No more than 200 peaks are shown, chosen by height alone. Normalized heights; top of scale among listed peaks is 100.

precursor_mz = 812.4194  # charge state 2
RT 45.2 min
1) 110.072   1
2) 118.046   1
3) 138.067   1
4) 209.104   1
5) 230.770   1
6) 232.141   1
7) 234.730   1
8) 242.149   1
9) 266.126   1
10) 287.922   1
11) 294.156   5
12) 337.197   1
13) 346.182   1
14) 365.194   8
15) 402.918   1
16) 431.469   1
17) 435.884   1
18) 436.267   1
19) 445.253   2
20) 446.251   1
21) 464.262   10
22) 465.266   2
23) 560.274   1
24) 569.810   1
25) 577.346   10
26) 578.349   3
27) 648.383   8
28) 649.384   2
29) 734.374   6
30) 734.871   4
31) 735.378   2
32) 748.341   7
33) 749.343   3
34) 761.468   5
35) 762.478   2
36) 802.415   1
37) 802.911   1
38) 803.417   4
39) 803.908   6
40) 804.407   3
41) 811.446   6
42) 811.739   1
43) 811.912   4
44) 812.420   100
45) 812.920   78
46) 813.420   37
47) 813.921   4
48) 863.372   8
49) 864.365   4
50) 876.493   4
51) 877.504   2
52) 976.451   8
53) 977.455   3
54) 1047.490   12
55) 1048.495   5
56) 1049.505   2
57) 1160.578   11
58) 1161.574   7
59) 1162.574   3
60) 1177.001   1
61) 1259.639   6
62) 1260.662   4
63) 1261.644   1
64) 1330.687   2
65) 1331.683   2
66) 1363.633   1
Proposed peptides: {"VGHAVLAIN[+0.9840]GMDVNGR": "99%"}
Molecular formula: C68H114N22O22S; Calculated mass: 1622.8199 Da; Bond coverage: 12 of 15; Source protein: Trafficking protein particle complex subunit 4 (TRAPPC4, Q9Y296); Protein positions: 59-74; Observed mass: 1622.824 Da
Annotated peaks:
110.072 → immonium H
209.104 → internal HA
232.141 → y2
266.126 → internal GHA
294.156 → b3
337.197 → a4
346.182 → y3
365.194 → b4
436.267 → a5
445.253 → y4
446.251 → b5-H2O
464.262 → b5
465.266 → b5 isotope
560.274 → y5
577.346 → b6
578.349 → b6 isotope
648.383 → b7
649.384 → b7 isotope
734.374 → y14²⁺
734.871 → y14²⁺ isotope
735.378 → y14²⁺ 2nd isotope
748.341 → y7
749.343 → y7 isotope
761.468 → b8
762.478 → b8 isotope
803.417 → precursor-H2O²⁺
803.908 → precursor-NH3²⁺
804.407 → precursor-NH3²⁺ isotope
812.420 → precursor²⁺
812.920 → precursor²⁺ isotope
813.420 → precursor²⁺ 2nd isotope
813.921 → precursor²⁺ 3rd isotope
863.372 → y8
876.493 → b9
877.504 → b9 isotope
976.451 → y9
977.455 → y9 isotope
1047.490 → y10
1048.495 → y10 isotope
1049.505 → y10 2nd isotope
1160.578 → y11
1161.574 → y11 isotope
1162.574 → y11 2nd isotope
1259.639 → y12
1330.687 → y13
1331.683 → y13 isotope

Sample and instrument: Sample species: Homo sapiens. Cleaved with trypsin. The technique used to fragment the peptides was HCD.